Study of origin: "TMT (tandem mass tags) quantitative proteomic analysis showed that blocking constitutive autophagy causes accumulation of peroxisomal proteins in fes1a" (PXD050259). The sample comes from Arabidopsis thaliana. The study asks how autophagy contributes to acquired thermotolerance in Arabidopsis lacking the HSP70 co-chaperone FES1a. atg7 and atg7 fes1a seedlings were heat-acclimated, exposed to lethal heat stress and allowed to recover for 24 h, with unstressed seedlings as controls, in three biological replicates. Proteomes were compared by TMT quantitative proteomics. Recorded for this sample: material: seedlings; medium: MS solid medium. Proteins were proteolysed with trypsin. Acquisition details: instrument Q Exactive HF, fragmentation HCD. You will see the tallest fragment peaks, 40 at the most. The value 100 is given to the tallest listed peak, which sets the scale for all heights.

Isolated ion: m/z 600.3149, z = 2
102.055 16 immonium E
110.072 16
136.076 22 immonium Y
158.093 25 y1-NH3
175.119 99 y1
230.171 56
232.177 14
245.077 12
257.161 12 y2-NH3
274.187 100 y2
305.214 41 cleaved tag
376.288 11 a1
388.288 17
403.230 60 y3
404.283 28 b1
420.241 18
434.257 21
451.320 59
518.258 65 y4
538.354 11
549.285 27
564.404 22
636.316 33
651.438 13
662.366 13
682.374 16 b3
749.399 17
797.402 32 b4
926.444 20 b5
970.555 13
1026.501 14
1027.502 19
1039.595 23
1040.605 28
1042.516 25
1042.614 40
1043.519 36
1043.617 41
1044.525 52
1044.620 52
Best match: [+304.2071]-VYDDEVR - very high, 99%
PTMs: a TMTpro tag on the N-terminus; Molecular formula: C46[13C]7H83N11[15N]2O18; Calculated monoisotopic mass: 1198.6155 Da; Mass error: -0.2 ppm; Matched intensity: 44%; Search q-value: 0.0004; Precursor neutral mass: 1198.615 Da; Residues whose order the peaks leave open: Y2-D3